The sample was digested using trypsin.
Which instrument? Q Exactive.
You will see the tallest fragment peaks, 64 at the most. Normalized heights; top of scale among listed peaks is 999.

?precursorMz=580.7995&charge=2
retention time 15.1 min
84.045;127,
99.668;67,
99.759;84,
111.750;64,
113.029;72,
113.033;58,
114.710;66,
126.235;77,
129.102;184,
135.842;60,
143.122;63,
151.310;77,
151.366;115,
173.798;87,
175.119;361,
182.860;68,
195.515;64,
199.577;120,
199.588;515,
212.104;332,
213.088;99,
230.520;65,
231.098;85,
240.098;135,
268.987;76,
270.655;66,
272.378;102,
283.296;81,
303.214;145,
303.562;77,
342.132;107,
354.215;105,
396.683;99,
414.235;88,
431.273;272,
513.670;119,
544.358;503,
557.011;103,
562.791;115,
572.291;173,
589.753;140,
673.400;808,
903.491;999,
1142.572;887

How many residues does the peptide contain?
It has 9 residues.

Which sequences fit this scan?
QETEEIQKR
Confidence: 99%
Could also be: none close

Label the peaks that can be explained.
84.045 immonium E-18, 175.119 y1, 213.088 int. ET-18, 231.098 int. ET, 240.098 b2-18, 303.214 y2, 342.132 b3-17, 431.273 y3, 544.358 y4, 572.291 parent-17(2+), 673.400 y5, 903.491 y7

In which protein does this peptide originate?
DNA topoisomerase IV subunit A (FUT82_06155, A0AAE6M6J4, Treponema phagedenis), residues 411 to 419; the same sequence is also encoded elsewhere (other genes: 1).